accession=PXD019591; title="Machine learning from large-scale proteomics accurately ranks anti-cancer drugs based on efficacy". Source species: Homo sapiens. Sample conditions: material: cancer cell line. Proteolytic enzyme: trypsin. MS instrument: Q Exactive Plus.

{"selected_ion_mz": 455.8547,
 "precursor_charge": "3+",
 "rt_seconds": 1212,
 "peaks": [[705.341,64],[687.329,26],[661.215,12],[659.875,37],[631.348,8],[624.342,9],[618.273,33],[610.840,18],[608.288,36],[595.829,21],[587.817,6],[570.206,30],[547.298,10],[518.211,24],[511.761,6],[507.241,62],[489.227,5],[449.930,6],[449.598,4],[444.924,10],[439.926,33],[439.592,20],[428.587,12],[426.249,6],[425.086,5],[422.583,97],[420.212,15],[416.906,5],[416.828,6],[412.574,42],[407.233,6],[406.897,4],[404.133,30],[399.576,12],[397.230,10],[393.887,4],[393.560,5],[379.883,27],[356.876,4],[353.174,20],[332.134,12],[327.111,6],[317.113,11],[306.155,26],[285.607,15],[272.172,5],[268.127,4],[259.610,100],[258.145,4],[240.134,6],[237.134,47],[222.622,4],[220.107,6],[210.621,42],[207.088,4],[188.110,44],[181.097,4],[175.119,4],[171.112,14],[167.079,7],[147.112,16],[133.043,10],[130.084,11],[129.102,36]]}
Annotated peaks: 147.112: y1, 420.212: y4, 507.241: y5, 608.288: y6, 705.341: y7, 353.174: y7^2, 237.134: b2, 404.133: b3, 661.215: b5, 129.102: y1-18, 130.084: y1-17, 258.145: y2-18, 489.227: y5-18, 687.329: y7-18, 306.155: b3-98, 425.086: S(+79.97)PC(+57.02) internal, 133.043: imm C(cam)
Proposed peptides:
1. VHS(+79.97)PC(+57.02)PTSGSEK | 99%
Calculated mass: 1364.5432 Da
Error: -0.7 ppm
Backbone bonds with an ion: 7 of 11
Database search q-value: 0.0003